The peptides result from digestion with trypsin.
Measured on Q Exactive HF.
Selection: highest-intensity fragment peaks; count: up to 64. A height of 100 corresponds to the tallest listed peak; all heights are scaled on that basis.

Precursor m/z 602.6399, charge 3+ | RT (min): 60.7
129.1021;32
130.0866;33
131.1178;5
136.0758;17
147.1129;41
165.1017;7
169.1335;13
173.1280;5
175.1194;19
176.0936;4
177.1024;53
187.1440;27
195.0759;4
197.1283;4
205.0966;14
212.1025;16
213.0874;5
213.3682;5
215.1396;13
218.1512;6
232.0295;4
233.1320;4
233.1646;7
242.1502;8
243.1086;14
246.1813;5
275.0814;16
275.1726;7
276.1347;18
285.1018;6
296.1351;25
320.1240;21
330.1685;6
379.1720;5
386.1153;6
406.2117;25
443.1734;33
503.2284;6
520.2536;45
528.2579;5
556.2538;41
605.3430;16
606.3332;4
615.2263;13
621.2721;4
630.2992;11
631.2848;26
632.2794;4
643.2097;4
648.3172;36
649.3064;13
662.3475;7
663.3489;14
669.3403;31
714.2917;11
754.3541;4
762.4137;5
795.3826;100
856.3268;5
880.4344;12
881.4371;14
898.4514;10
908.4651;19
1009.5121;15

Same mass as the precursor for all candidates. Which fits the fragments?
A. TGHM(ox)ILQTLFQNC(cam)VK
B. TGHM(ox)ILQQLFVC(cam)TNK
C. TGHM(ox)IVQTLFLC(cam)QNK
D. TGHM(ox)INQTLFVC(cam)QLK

A, peptide TGHM(ox)ILQTLFQNC(cam)VK. b and y ions with a match: 13 for A, 6 for B, 4 for C and 4 for D.

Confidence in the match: very high, 99%
Peak annotations: y1-H2O at 129.1021 | y1-NH3 at 130.0866 | y1 at 147.1129 | internal TL-CO at 187.1440 | internal TL-H2O at 197.1283 | b4-H2O++ at 213.0874 | internal TL at 215.1396 | internal LQ at 242.1502 | internal QN at 243.1086 | y2 at 246.1813 | internal NC(cam) at 275.0814 | internal FQ at 276.1347 | internal HM(ox) at 285.1018 | b3 at 296.1351 | b4-CH4SO at 379.1720 | y3 at 406.2117 | b4 at 443.1734 | y4-NH3 at 503.2284 | y4 at 520.2536 | a5 at 528.2579 | b5 at 556.2538 | b6-CH4SO at 605.3430 | y5-NH3 at 631.2848 | y5 at 648.3172 | b6 at 669.3403 | y6 at 795.3826 | b8-H2O at 880.4344 | b8-H2O isotope at 881.4371 | b8 at 898.4514 | y7 at 908.4651 | y8 at 1009.5121